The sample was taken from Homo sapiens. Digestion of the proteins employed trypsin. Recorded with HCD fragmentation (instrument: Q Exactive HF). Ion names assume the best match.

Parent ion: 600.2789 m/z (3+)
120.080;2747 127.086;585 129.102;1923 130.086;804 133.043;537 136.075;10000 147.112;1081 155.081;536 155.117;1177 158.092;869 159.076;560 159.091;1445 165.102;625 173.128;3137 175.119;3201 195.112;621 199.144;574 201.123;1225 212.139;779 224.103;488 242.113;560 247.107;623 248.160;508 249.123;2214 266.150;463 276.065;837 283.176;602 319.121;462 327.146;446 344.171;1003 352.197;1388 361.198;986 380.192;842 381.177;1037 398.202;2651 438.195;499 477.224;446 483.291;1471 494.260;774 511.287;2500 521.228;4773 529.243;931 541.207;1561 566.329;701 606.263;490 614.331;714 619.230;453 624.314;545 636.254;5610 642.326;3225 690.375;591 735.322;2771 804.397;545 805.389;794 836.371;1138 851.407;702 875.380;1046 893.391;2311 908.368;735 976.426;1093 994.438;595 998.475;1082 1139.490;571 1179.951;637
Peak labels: y1 175.119; y2 361.198; y3 521.228; y4 636.254; y5 735.322; y6 836.371; y7 893.391; y8 994.438; b1 155.117; b2 212.139; b3 283.176; b4 398.202; b5 511.287; b6 642.326; b7 805.389; y1-NH3 158.092; y2-NH3 344.171; y4-NH3 619.230; y7-H2O 875.380; y7-H2O(2+) 438.195; y8-H2O 976.426; y9-H2O 1139.490; b2-NH3 195.112; b3-NH3 266.150; b4-H2O 380.192; b4-NH3 381.177; b5-NH3 494.260; b6-H2O 624.314; a5 483.291; a6 614.331; int. TG 159.076; int. TV-CO 173.128; int. TV 201.123; int. DC[Carbamidomethyl] 276.065; imm(C(cam)) 133.043; imm(Y) 136.075; imm(W) 159.091
Peptide candidates:
* [Delta:H(2)C(2)]-KGADIMYTGTVDC[Carbamidomethyl]WR - strong, 90%
Modified residues: an acetaldehyde adduct on the N-terminus and carbamidomethylation on C13; Calculated mass: 1797.8178 Da; Mass error: -1.6 ppm; Bond coverage: 14 of 14; Neutral mass: 1797.815 Da; Order not shown by the fragments: none